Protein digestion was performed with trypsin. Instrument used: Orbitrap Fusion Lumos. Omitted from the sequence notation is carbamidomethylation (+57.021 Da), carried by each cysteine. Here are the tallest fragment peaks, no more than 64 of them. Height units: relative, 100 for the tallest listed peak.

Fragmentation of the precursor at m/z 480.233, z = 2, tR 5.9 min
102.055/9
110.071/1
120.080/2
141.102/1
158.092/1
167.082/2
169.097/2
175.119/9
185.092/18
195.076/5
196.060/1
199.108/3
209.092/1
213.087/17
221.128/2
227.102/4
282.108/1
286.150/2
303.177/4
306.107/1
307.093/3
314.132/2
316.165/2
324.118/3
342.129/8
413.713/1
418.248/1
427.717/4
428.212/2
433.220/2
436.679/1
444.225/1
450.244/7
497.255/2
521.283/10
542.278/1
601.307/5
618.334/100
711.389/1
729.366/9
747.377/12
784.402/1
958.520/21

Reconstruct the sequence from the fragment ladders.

Precursor: m/z 480.233; charge: 2+; neutral mass: 958.451 Da.

y ladder (C-terminus first), start = water + proton (19.018):
y1 175.119: +156.101 = R
y2 303.177: +128.058 = Q
y3 450.244: +147.067 = F
y4 521.283: +71.039 = A
y5 618.334: +97.051 = P
y6 747.377: +129.043 = E
Interval from the last y ion to the full peptide (MH+): 212.08 = perhaps D + P (order unknown)

b ladder from the N-terminus, baseline proton = 1.007:
b2 213.087: +212.080 = perhaps D + P (order unknown)
b3 342.129: +129.042 = E

Combined: [212.080]EPAFQR. These steps give only the mass of each gap.

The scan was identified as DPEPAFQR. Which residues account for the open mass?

The gap of 212.080 is DP, calculated 212.080.
The peptide's calculated mass is 958.451 Da.

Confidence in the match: 99%
Assignments: 618.334 [y5], 185.092 [a2], 213.087 [b2], 747.377 [y6], 521.283 [y4], 102.055 [imm(E)], 729.366 [y6-H2O], 175.119 [y1], 342.129 [b3], 450.244 [y3], 601.307 [y5-NH3], 195.076 [b2-H2O], 227.102 [int(PE)], 303.177 [y2], 199.108 [int(PE-CO)], 324.118 [b3-H2O], 286.150 [y2-NH3], 120.080 [imm(F)], 314.132 [a3], 433.220 [y3-NH3], 169.097 [int(PA)], 316.165 [int(PAF)], 209.092 [int(PE-H2O)], 141.102 [int(PA-CO)], 158.092 [y1-NH3], 444.225 [int(PAFQ)], 413.713 [y7-H2O 2+]